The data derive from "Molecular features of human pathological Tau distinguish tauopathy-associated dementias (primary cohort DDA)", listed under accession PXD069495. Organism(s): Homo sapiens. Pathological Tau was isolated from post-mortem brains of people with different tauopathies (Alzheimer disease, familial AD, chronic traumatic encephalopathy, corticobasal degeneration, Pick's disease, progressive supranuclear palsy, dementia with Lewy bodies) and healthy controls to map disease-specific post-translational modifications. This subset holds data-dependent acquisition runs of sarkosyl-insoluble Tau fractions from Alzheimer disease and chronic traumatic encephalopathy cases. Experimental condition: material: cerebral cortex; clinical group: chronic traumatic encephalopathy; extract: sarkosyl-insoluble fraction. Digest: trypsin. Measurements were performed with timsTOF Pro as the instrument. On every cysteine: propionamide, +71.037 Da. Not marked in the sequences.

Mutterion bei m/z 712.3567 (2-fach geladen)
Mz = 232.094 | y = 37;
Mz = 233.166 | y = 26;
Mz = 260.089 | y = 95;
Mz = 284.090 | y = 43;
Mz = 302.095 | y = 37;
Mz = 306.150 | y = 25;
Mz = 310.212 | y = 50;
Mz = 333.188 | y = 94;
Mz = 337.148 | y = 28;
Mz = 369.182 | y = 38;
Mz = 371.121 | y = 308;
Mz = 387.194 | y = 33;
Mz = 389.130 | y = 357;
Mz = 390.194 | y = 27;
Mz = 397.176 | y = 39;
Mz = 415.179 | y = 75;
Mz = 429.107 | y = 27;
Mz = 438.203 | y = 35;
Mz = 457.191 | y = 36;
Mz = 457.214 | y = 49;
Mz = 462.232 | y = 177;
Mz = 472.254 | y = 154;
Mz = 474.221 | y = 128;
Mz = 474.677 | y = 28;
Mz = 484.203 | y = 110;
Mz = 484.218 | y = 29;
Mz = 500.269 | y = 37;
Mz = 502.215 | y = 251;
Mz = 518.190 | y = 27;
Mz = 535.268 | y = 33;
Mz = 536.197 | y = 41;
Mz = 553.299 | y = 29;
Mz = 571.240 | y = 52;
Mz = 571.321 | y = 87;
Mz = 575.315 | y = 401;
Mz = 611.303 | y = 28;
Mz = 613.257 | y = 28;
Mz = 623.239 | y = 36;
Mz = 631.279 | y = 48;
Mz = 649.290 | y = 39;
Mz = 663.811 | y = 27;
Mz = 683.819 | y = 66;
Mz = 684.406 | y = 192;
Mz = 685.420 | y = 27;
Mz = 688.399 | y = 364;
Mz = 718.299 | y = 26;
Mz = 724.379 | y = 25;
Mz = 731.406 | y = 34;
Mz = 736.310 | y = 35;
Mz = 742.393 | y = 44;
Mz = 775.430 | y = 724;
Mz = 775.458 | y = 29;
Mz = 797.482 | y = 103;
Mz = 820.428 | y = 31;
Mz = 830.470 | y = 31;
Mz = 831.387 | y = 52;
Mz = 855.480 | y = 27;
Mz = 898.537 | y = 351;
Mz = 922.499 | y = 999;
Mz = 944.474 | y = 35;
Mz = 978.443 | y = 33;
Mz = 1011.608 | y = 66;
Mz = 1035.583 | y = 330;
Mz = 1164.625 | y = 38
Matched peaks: y3 +SAR at 333.188, y4 +E at 462.232, y5 +L at 575.315, y6 +L at 688.399, y7 +S at 775.430, y8 +F at 922.499, y9 +I at 1035.583, y10 +E at 1164.625, b3 +DGS at 260.089, b4 +E at 389.130, b5 +I at 502.215, b7 +FS at 736.310, b4-H2O at 371.121, b5-H2O at 484.203, b6-H2O at 631.279, b7-H2O at 718.299, b8-H2O at 831.387, b9-H2O at 944.474, a3 at 232.094, a5 at 474.221
First choice: DGSEIFSLLESAR 0.99
Mods: none; Formula: C61H98N16O23; Mass error: -0.2 ppm; Matched intensity: 67%; Bonds covered: 8 of 12; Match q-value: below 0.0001; Protein: Band 4.1-like protein 3 (EPB41L3, Q9Y2J2); Observed mass: 1422.699 Da; Order not fixed by the main ion series: D1-S3, S11-R13